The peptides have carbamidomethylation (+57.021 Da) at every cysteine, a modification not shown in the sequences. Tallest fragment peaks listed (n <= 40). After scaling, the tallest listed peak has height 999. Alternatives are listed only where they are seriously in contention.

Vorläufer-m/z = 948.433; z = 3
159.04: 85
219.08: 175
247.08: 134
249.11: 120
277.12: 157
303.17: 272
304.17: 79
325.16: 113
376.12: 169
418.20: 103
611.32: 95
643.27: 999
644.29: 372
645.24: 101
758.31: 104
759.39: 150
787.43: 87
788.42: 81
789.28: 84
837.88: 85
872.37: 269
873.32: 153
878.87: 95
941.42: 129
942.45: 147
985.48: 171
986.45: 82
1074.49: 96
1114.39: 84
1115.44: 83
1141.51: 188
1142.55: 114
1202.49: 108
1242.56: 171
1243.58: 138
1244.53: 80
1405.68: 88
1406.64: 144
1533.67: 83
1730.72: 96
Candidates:
  FELFIHGTEYSNGFSELNDPQDQR	90%
Mods: none
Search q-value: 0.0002
Organism: Trichodesmium erythraeum
Observed mass: 2842.277 Da
Residues the ladder does not order: F1-E2, L3-H6, G7-E9, Y10-N12, G13-S15, P20-Q21, Q23-R24
Explained peaks: 249.11 (a2); 277.12 (b2); 303.17 (y2); 418.20 (y3); 643.27 (y5); 644.29 (y5 isotope); 758.31 (y6); 759.39 (a6); 787.43 (b6); 872.37 (y7); 873.32 (y7 isotope); 942.45 (parent-H2O 3+); 985.48 (y8); 1074.49 (b9); 1114.39 (y9); 1405.68 (y12)

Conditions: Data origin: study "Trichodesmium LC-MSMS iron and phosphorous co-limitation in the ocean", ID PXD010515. Taxon: Trichodesmium erythraeum IMS101. Enzyme: trypsin. The mass spectrometer was Orbitrap Fusion. Expect fragment mass errors of up to 0.5 m/z.